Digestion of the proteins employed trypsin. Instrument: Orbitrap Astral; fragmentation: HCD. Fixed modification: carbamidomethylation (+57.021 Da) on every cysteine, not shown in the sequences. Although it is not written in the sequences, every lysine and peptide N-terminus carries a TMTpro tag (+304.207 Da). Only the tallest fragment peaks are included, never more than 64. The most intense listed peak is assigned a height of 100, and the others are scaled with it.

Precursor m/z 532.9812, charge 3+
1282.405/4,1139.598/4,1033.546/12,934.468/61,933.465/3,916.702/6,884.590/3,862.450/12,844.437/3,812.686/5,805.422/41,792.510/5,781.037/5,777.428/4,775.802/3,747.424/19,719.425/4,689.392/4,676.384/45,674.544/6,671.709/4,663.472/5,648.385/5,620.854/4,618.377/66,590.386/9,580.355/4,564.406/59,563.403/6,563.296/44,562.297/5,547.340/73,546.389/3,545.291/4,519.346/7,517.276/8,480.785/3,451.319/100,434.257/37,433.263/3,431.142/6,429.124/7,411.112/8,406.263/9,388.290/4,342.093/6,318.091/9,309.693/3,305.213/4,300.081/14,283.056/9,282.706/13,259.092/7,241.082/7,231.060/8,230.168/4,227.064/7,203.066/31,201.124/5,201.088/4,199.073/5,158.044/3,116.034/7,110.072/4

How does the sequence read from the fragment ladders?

The precursor's neutral mass is 1595.922 Da, given m/z 532.9812 and charge 3+.

y ladder, starting at 19.018 for water plus a proton, read from the C-terminus:
y1 451.319: +432.301 = K(+304.21)
y2 564.406: +113.087 = L/I
y3 663.472: +99.066 = V
y4 792.510: +129.038 = E
Last y ion to whole peptide (MH+): 804.42 = residues left unassigned

From a start of one proton (1.007), the b ions read from the N-terminal end:
b1 434.257: +433.250 = E with the terminal +304.21
b2 563.296: +129.039 = E
b3 676.384: +113.088 = L/I
b4 805.422: +129.038 = E
b5 934.468: +129.046 = E
b6 1033.546: +99.078 = V
The whole peptide (MH+ - H2O) lies 545.37 above the last b ion, matching tentatively K(+304.21) + L/I, order unknown

matched_peptide = EELEEVIK; calculated_mass = 1595.927 Da. These steps cannot tell L from I.

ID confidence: 99%
Annotated peaks:
451.319 → y1+
564.406 → y2+
282.706 → y2++
663.472 → y3+
792.510 → y4+
434.257 → b1+
563.296 → b2+
676.384 → b3+
805.422 → b4+
934.468 → b5+
1033.546 → b6+
546.389 → y2-H2O+
545.291 → b2-H2O+
406.263 → a1+
648.385 → a3+
777.428 → a4+
241.082 → internal-EE-H2O
259.092 → internal-EE
305.213 → whole tag